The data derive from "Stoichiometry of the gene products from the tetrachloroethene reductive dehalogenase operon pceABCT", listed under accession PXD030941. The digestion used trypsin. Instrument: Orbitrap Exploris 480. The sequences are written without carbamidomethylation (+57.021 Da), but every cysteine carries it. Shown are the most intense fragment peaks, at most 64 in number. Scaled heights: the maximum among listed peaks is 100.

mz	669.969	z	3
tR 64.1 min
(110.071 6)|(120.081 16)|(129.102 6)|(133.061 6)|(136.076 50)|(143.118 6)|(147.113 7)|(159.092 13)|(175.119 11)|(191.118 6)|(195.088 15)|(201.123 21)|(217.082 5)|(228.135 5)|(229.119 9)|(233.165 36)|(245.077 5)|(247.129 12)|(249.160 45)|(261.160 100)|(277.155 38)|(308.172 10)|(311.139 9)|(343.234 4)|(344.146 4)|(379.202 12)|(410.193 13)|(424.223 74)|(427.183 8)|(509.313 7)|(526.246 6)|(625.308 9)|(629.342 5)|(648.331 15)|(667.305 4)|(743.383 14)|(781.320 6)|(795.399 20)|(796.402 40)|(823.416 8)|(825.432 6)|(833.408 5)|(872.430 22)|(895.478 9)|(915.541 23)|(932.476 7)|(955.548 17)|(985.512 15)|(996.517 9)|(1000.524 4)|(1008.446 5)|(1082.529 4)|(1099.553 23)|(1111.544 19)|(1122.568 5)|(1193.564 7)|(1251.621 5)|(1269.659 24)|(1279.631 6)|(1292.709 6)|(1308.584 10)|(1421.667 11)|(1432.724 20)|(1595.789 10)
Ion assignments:
y1: 147.11
y6: 667.31
y10: 1193.56
y11: 1308.58
y12: 1421.67
y1-H2O: 129.10
imm. H: 110.07
imm. F: 120.08
imm. Y: 136.08
First choice: DQDEVIDFEHLAGNYDK
Conf.: good
Close rivals: none found
Modified residues: none
Theoretical neutral mass: 2006.8858 Da
Share of listed intensity explained: 12%
Cleavages seen: 5 of 16
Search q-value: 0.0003
Looks chimeric with: GHIPGAYHVPSYPMDTPELEQVLK, charge 4, m/z 670.34; its peaks: b2 195.09, b3 308.17, b8 833.41, b9 932.48, y8 955.55